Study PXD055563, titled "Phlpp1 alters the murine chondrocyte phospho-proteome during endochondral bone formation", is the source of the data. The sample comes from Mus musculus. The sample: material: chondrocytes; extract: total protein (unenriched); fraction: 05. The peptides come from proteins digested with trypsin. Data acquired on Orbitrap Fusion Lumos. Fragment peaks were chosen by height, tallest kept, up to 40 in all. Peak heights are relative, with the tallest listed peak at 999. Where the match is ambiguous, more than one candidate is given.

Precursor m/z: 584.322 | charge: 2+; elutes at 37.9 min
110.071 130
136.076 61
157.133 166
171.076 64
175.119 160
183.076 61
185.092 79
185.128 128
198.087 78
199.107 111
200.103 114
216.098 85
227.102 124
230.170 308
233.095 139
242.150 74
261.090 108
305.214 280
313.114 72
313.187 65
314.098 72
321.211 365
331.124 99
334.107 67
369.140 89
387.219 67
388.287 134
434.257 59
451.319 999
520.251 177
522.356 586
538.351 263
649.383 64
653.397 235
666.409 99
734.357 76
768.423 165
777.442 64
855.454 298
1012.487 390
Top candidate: LAQSDMAK[+304.2071] (99%)
Mods: a TMTpro tag on K8
Chemical formula: C43[13C]7H87N11[15N]2O16S
Bonds covered: 6 of 7
Protein match: Nuclear pore complex protein Nup98-Nup96 (Nup98, Q6PFD9)
Labelled peaks: 157.133 [a2]; 185.128 [b2]; 305.214 [whole tag]; 313.114 [int(QSD-H2O)]; 313.187 [b3]; 331.124 [int(QSD)]; 334.107 [int(SDM)]; 451.319 [y1]; 522.356 [y2]; 653.397 [y3]; 768.423 [y4]; 855.454 [y5]